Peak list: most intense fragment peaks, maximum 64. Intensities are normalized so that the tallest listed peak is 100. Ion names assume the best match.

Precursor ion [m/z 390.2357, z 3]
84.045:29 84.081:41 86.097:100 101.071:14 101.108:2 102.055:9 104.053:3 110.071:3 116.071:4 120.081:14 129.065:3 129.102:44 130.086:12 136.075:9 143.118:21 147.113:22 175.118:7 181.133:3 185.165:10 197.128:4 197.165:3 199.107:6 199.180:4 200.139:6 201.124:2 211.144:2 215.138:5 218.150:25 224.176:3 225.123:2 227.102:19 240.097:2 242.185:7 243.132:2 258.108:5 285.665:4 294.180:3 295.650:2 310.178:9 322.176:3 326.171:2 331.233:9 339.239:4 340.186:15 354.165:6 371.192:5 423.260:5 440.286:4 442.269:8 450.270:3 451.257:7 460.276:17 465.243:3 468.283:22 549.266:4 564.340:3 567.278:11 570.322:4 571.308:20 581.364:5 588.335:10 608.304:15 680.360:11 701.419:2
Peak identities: y1 at 147.113, y2 at 218.150, y3 at 331.233, y4 at 460.276, y5 at 588.335, y6 at 701.419, b2 at 242.185, b3 at 339.239, b4 at 468.283, b5 at 581.364, y1-H2O at 129.102, y1-NH3 at 130.086, y2-H2O at 200.139, y2-NH3 at 201.124, y4-H2O at 442.269, y5-H2O at 570.322, y5-NH3 at 571.308, y5-H2O++ at 285.665, b2-H2O at 224.176, b4-H2O at 450.270, b4-NH3 at 451.257, b5-NH3 at 564.340, a1 at 101.108, a4 at 440.286, internal-PE-CO at 199.107, internal-LP at 211.144, internal-EL-CO at 215.138, internal-EL-H2O at 225.123, internal-PE at 227.102, internal-QE-H2O at 240.097, internal-EL at 243.132, internal-QE at 258.108, internal-LPE-H2O at 322.176, internal-LPE at 340.186, internal-ELQ at 371.192, imm(E-H2O) at 84.045, imm(K-NH3) at 84.081, imm(L/I) at 86.097, imm(Q) at 101.071, imm(E) at 102.055
Peptide call: KLPELQEIAK
Probability correct: 50%
Alternative assignments: KLPELQELAK, probability 50%

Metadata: organism=Maribacter sp. MAR_2009_72. The study asks how particle-associated Maribacter strains degrade laminarin without a canonical polysaccharide utilization locus. Maribacter sp. MAR_2009_72 was grown on limiting casamino acids alone or with added laminarin, glucose or galactose, in triplicate cultures, and whole-cell proteomes were compared. Recorded for this sample: strain: MAR_2009_72 (DSM 29384); material: cells; medium: HaHa_100V with 0.3 g/L casamino acids; treatment: galactose; dose: 2 g/L; time: harvest at OD600 0.25. Digested with trypsin. Acquisition details: instrument Q Exactive HF, fragmentation HCD.